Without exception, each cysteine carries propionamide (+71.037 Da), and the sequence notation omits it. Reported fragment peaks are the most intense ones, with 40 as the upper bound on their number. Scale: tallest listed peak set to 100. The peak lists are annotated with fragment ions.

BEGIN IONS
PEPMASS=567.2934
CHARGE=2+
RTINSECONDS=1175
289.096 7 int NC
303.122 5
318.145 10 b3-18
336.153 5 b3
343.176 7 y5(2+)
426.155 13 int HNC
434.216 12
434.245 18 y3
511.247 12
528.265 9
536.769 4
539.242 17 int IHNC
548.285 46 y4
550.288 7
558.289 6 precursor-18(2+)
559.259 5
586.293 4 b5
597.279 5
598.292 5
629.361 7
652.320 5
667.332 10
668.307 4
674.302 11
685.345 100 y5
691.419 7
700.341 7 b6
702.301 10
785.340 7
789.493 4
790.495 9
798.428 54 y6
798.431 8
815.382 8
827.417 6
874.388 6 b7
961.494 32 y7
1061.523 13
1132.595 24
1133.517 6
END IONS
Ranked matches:
* ATYIHNCLK | 99%
Chemical formula: C50H80N14O14S; Calculated mass: 1132.5699 Da; Matched intensity: 62%; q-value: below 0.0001; Protein match: Vacuolar protein sorting-associated protein VTA1 homolog (VTA1, Q9NP79); Protein positions: 149-157; Organism: Homo sapiens; Order not shown by the fragments: A1-T2, L8-K9

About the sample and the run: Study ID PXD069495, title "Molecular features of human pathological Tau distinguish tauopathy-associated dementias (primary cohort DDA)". The sample was prepared from Homo sapiens. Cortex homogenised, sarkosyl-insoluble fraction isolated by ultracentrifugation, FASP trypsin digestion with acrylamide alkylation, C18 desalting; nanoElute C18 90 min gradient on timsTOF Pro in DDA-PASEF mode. Conditions of this sample: material: cerebral cortex; clinical group: Alzheimer disease; extract: sarkosyl-insoluble fraction. Digest: trypsin. Source instrument: timsTOF Pro.